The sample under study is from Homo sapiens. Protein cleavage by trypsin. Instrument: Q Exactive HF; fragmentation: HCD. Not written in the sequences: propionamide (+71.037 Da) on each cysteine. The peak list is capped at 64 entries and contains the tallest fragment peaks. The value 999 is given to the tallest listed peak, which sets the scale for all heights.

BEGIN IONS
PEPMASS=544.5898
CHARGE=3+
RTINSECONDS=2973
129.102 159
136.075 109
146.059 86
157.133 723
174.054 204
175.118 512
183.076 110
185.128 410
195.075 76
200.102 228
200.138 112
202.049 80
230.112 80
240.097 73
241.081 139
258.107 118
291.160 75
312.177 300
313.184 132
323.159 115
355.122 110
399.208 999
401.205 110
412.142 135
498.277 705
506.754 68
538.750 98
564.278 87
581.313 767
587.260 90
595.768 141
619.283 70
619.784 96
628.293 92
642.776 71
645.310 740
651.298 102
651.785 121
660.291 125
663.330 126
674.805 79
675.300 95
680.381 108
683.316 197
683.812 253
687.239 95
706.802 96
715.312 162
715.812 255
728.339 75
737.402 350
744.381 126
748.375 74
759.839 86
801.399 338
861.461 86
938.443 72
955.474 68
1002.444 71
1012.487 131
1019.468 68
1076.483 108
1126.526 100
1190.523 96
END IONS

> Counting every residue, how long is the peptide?
A total of 14 residues.

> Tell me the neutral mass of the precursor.
It is 1630.748 Da, since (m/z − 1.00728) × 3 gives that value.

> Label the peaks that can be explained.
157.13,a(2)
175.12,y(1)
185.13,b(2)
200.10,internal AQ
230.11,internal QE-CO
240.10,internal QE-H2O
258.11,internal QE
291.16,y(5)-CH4SO²⁺
312.18,y(2)
313.18,b(3)
323.16,y(5)²⁺
399.21,y(3)
401.21,y(7)²⁺
498.28,y(4)
538.75,y(9)²⁺
581.31,y(5)-CH4SO
587.26,y(10)-NH3²⁺
595.77,y(10)²⁺
628.29,y(11)-CH4SO²⁺
645.31,y(5)
660.29,y(11)²⁺
680.38,y(6)-CH4SO
715.31,y(12)-H2O²⁺
715.81,y(12)-NH3²⁺
737.40,y(7)-CH4SO
744.38,y(6)
759.84,y(13)²⁺
801.40,y(7)
955.47,y(8)-CH4SO
1002.44,y(8)-NH3
1012.49,y(9)-CH4SO
1019.47,y(8)
1076.48,y(9)
1190.52,y(10)

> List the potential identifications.
- LAQENGW[Dioxidation]GVM[Oxidation]VSHR (high)

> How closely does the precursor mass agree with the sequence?
Computed m/z 544.5913, giving -2.8 ppm error.

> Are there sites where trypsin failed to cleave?
There are none.

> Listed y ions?
y1, y2, y3, y4, y5, y6, y7, y8, y9, y10, y11 and y13.